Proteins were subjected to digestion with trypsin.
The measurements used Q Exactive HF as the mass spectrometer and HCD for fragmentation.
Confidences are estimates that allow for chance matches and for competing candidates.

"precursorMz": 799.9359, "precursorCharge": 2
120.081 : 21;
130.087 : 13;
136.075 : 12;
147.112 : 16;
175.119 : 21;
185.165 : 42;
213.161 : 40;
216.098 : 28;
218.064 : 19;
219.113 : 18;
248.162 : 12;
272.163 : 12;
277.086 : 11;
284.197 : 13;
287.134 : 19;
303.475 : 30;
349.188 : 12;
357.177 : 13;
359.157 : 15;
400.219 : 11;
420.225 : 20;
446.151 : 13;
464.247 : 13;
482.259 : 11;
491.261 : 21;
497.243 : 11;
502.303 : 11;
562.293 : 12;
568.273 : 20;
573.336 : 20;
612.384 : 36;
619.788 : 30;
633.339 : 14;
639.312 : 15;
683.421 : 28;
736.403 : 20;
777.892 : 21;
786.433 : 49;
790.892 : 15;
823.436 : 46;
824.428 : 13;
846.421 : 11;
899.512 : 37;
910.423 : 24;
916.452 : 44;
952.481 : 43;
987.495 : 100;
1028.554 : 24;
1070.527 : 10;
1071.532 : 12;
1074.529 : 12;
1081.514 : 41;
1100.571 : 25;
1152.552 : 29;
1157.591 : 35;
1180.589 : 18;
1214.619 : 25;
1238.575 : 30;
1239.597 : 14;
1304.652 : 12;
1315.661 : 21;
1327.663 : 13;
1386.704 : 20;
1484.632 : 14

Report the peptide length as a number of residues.
A total of 16 residues.

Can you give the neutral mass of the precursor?
1597.857 Da, where the mass equals 2 times (m/z − 1.00728).

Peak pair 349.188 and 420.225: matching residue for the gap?
Observed 71.037, residue mass 71.037, matched to alanine (A).

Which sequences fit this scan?
LVATNIADPAAAAAW[Oxidation]K
Confidence in the match: fairly confident, 90%

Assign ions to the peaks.
y10 at 987.495, y9 at 916.452, a2 at 185.165, b2 at 213.161, b6 at 612.384, b7 at 683.421, y12 at 1214.619, y11 at 1100.571, y13 at 1315.661, y4 at 491.261, y14 at 1386.704, y3 at 420.225, ATN internal at 287.134, y1 at 147.112, y6 at 633.339, b3 at 284.197, y1-17 at 130.087, y2 at 349.188, y5 at 562.293, VAT internal at 272.163, b5-17 at 482.259, ATNI internal at 400.219

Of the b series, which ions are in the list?
b2, b3, b6 and b7.

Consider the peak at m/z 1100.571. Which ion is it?
The m/z 1100.571 peak is y11, meaning the last 11 residues (IADPAAAAAWK), charge 1+.